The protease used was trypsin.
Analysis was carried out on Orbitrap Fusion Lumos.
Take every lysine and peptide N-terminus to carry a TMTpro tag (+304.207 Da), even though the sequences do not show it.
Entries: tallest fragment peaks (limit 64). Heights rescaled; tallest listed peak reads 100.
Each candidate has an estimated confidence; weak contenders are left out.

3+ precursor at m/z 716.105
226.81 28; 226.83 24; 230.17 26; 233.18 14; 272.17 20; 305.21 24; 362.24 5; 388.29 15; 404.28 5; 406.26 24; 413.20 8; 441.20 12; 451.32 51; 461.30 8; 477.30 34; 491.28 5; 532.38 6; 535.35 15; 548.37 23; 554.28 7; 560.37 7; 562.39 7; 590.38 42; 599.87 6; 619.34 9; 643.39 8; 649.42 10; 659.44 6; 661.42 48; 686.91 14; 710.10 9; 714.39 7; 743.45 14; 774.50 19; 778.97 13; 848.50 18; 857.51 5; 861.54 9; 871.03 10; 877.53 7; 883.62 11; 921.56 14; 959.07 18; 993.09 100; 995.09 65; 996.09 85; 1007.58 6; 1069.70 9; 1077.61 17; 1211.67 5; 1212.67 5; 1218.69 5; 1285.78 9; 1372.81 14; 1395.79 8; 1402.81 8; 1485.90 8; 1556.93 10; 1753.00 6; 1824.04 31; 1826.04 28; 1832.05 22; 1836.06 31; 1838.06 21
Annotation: 451.32 -> y(1) | 883.62 -> y(2) | 1069.70 -> y(3) | 535.35 -> y(3)^2 | 599.87 -> y(4)^2 | 1285.78 -> y(5) | 643.39 -> y(5)^2 | 1372.81 -> y(6) | 686.91 -> y(6)^2 | 1485.90 -> y(7) | 743.45 -> y(7)^2 | 1556.93 -> y(8) | 778.97 -> y(8)^2 | 871.03 -> y(10)^2 | 406.26 -> b(1) | 477.30 -> b(2) | 590.38 -> b(3) | 661.42 -> b(4) | 774.50 -> b(5) | 861.54 -> b(6) | 1077.61 -> b(8) | 848.50 -> b(10)^2 | 562.39 -> a(3) | 710.10 -> prec-H2O^3 | 305.21 -> cleaved tag
Interpretation: TAIALSSEWKK
Estimated probability: 0.99
Mods: only the fixed ones; Formula: C80[13C]21H167N17[15N]6O26; Intensity explained: 38%; Bond coverage: 10 of 10; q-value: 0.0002; Measured neutral mass: 2145.293 Da; Residues the ladder does not order: none